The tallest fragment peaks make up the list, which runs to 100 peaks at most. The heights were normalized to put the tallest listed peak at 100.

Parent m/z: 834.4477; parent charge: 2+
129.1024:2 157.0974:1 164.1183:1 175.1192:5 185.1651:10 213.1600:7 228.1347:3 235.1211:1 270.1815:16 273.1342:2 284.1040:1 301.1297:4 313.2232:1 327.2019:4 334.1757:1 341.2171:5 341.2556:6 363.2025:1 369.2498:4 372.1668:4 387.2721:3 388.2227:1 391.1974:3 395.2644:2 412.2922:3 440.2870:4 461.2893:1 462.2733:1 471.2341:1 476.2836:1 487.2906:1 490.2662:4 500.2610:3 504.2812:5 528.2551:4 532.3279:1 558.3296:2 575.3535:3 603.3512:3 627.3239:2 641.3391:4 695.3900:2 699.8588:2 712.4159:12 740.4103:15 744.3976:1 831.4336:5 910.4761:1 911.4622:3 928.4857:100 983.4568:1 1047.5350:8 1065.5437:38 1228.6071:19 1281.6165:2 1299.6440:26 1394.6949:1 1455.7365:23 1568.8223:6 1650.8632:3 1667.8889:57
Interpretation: VIGVAYHPSNNELVR, confident
Modifications: none | Molecular formula: C74H118N22O22 | Precursor mass error: +1.0 ppm | Share of listed intensity explained: 90% | Backbone bonds with an ion: 11 of 14 | Measured neutral mass: 1666.881 Da | Residues whose order the peaks leave open: N10-E12, L13-V14
Ions assigned:
y8	928.4857
precursor	1667.8889
y9	1065.5437
y11	1299.6440
y13	1455.7365
y10	1228.6071
b3	270.1815
b7	740.4103
a7	712.4159
a2	185.1651
y9-18	1047.5350
b2	213.1600
y14	1568.8223
a4	341.2556
y1	175.1192
int IGVA	341.2171
y7	831.4336
int YH	301.1297
int AYH	372.1668
b5	440.2870
b4	369.2498
b6	603.3512
int GVA	228.1347
y8-17	911.4622
int GVAY	391.1974
a5	412.2922
y3	387.2721
a6	575.3535
b12	1281.6165
int GV-28	129.1024
int YH-28	273.1342
y12^2+	699.8588
int VAYH	471.2341
int HP	235.1211
y6	744.3976
y8-18	910.4761
int VAY	334.1757
int GV	157.0974

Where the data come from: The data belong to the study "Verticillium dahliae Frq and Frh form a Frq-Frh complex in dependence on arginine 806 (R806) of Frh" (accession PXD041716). The sample is from Verticillium dahliae JR2. Recorded for this sample: strain: JR2; material: mycelium; medium: simulated xylem medium; time: 2 days; extract: GFP pull-down eluate. Digested with trypsin. The peptides were measured on Q Exactive HF. Processing: isotope clusters collapsed and converted to charge 1; other peaks left as measured.